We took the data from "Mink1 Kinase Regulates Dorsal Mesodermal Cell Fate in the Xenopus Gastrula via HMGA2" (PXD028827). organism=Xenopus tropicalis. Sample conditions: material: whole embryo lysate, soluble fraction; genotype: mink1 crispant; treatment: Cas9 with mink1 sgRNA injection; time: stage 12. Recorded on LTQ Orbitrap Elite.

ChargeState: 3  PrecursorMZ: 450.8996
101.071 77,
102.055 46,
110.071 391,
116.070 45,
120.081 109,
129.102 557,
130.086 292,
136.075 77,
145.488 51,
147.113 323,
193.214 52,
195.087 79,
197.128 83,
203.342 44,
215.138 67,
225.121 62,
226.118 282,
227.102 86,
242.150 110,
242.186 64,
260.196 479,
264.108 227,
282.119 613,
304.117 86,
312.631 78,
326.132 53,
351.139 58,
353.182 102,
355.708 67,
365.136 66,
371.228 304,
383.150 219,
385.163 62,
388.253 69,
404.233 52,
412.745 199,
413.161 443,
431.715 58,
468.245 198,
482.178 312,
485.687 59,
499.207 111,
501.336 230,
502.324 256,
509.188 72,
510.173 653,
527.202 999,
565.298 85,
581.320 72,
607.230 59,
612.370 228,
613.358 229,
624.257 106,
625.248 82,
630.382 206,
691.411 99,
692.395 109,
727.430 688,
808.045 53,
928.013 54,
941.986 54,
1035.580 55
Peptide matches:
  SGHMNPPQ[Deamidated]IQLK	tentative, 55%
  SGHMNPPQIQ[Deamidated]LK	tentative, 40%
Same sequence; the site is what is uncertain.
Precursor neutral mass: 1349.677 Da
Peaks accounted for, taking the likeliest candidate: imm. Q (101.071), imm. H (110.071), y1-H2O (129.102), y1-NH3 (130.086), y1 (147.113), internal-GH (195.087), internal-PQ[Deamidated] (227.102), internal-IQ (242.150), y2-H2O (242.186), y2 (260.196), b5 2+ (264.108), b3 (282.119), b6-NH3 2+ (304.117), b6 2+ (312.631), internal-GHM (326.132), y6-NH3 2+ (355.708), y3-NH3 (371.228), internal-HMN (383.150), a4 (385.163), y3 (388.253), y7-NH3 2+ (404.233), y7 2+ (412.745), b4 (413.161), internal-PQ[Deamidated]IQ (468.245), a5 (499.207), y4 (501.336), b5-H2O (509.188), b5-NH3 (510.173), b5 (527.202), internal-PPQ[Deamidated]IQ (565.298), internal-PQ[Deamidated]IQL (581.320), b6-NH3 (607.230), y5-NH3 (613.358), b6 (624.257), y5 (630.382), y6 (727.430)